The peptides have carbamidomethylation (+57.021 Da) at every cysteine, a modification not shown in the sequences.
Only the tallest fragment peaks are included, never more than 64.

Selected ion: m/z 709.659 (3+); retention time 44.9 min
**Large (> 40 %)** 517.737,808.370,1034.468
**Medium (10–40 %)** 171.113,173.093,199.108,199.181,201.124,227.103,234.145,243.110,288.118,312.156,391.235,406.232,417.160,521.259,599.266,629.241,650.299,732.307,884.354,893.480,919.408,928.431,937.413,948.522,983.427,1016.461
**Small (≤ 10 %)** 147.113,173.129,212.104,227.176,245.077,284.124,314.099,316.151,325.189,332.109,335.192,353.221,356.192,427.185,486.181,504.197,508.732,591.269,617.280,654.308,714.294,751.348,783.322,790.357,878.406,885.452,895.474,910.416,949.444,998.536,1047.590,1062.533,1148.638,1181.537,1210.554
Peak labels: 147.113 y1; 234.145 y2; 335.192 y3; 406.232 y4; 521.259 y5; 650.299 y6; 751.348 y7; 808.370 y8; 937.413 y9; 1034.468 y10; 517.737 y10++; 1181.537 y11; 591.269 y11++; 173.093 b2; 288.118 b3; 417.160 b4; 504.197 b5; 617.280 b6; 732.307 b7; 790.357 y8-H2O; 919.408 y9-H2O; 1016.461 y10-H2O; 508.732 y10-H2O++; 486.181 b5-H2O; 599.266 b6-H2O; 714.294 b7-H2O; 928.431 b9-H2O; 173.129 internal-SI-CO; 199.108 internal-PE-CO; 201.124 internal-SI; 227.103 internal-PE; 245.077 internal-DE; 284.124 internal-PEG; 314.099 internal-DES-H2O; 316.151 internal-SID; 332.109 internal-DES; 629.241 internal-PEGTED
Ranking:
* TADESIDLTFPEGTEDATSK (0.99)
Chemical formula: C89H139N21O39 | Explained intensity: 67% | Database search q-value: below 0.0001 | Protein match: Elongation factor Tu (FUG_LOCUS122190, A0A2H3HLZ4) | Protein positions: 381-400 | Residues the ladder does not order: T1-A2, L8-T9
Probably mixed in: AVVTVSTQQLPFK, 2+, precursor 709.41. Ions: 171.113 b2; 391.235 y3; 948.522 y8; 1047.590 y9; 1148.638 y10

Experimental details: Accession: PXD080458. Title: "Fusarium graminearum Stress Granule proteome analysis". Sample: Fusarium graminearum. Experimental condition: extract: stress granule-enriched fraction. For digestion, trypsin was used. Data were collected on Q Exactive.